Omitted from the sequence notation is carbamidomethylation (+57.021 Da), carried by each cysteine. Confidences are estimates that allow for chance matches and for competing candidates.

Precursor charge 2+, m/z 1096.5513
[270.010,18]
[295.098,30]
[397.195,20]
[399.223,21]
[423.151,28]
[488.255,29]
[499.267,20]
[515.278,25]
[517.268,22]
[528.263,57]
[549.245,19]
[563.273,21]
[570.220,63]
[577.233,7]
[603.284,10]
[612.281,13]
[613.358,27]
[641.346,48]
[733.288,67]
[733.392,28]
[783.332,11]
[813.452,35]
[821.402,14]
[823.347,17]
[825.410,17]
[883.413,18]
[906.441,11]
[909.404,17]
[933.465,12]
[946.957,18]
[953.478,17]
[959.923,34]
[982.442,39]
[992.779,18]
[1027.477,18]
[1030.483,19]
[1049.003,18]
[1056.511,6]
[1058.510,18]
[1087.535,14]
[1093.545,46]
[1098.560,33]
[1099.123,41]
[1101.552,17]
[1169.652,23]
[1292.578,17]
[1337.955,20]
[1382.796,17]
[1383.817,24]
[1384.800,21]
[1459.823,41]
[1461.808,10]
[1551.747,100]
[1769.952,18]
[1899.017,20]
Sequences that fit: {"DLVAEIPSSALHILYFQM[Oxidation]E": "probable"}
Mods: oxidation on M18; Elemental formula: C100H154N22O31S; Calculated mass: 2191.0871 Da; Backbone bonds with an ion: 7 of 18; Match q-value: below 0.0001
Matched peaks:
[270.010,18] (n/a)
[295.098,30] (y2)
[397.195,20] (n/a)
[399.223,21] (b4)
[423.151,28] (y3)
[488.255,29] (n/a)
[499.267,20] (n/a)
[515.278,25] (n/a)
[517.268,22] (n/a)
[528.263,57] (b5)
[549.245,19] (n/a)
[563.273,21] (n/a)
[570.220,63] (y4)
[577.233,7] (n/a)
[603.284,10] (n/a)
[612.281,13] (n/a)
[613.358,27] (a6)
[641.346,48] (b6)
[733.288,67] (y5)
[733.392,28] (n/a)
[783.332,11] (n/a)
[813.452,35] (n/a)
[821.402,14] (n/a)
[823.347,17] (n/a)
[825.410,17] (n/a)
[883.413,18] (n/a)
[906.441,11] (n/a)
[909.404,17] (n/a)
[933.465,12] (n/a)
[946.957,18] (n/a)
[953.478,17] (n/a)
[959.923,34] (n/a)
[982.442,39] (n/a)
[992.779,18] (n/a)
[1027.477,18] (n/a)
[1030.483,19] (n/a)
[1049.003,18] (n/a)
[1056.511,6] (n/a)
[1058.510,18] (n/a)
[1087.535,14] (precursor-18^2)
[1093.545,46] (n/a)
[1098.560,33] (n/a)
[1099.123,41] (n/a)
[1101.552,17] (n/a)
[1169.652,23] (n/a)
[1292.578,17] (n/a)
[1337.955,20] (n/a)
[1382.796,17] (n/a)
[1383.817,24] (n/a)
[1384.800,21] (n/a)
[1459.823,41] (b14)
[1461.808,10] (n/a)
[1551.747,100] (y13)
[1769.952,18] (b16)
[1899.017,20] (n/a)

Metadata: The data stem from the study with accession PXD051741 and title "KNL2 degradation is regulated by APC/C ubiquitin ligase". Taxonomy: Arabidopsis thaliana. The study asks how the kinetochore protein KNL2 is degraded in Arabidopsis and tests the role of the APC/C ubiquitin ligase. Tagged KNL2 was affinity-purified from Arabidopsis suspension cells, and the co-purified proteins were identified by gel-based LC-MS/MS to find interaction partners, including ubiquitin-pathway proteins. Sample details: extract: IgG bead affinity purification, in-gel tryptic digest. The sample was digested using trypsin. The mass spectrometer used for acquisition was maXis.